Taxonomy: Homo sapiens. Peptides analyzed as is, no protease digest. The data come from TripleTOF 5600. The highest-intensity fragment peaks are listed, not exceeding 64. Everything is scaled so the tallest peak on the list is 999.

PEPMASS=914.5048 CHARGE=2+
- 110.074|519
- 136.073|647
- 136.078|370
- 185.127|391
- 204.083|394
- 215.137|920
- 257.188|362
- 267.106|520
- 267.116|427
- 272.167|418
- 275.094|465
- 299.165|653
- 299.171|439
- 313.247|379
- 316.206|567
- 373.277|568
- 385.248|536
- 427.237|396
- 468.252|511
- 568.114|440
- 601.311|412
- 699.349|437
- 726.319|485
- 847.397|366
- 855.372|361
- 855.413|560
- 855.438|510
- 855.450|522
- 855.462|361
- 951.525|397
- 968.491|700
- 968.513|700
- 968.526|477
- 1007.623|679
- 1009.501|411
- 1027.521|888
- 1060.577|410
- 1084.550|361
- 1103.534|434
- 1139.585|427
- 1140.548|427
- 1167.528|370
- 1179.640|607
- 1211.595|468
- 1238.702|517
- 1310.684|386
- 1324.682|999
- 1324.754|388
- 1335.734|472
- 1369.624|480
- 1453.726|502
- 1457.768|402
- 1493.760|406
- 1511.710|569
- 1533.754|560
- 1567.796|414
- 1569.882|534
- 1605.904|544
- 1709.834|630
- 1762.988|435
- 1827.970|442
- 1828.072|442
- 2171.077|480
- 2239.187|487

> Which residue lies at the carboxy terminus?
Leucine or isoleucine (L/I)

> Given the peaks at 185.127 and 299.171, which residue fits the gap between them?
A residue mass of 114.043, that of asparagine (N), matches the observed gap of 114.044.

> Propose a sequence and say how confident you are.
{"AINQYHQLKDITLGTL": "secure, 99%"}

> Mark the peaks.
1324.682 is b(11), 215.137 is y(2)-18, 968.491 is b(8), 855.413 is b(7), 385.248 is y(4)-18, 110.074 is immonium H, 1238.702 is y(11), 1211.595 is b(10), 1827.970 is p, 299.171 is b(3), 272.167 is y(3)-18, 427.237 is b(4), 185.127 is b(2), 136.078 is immonium Y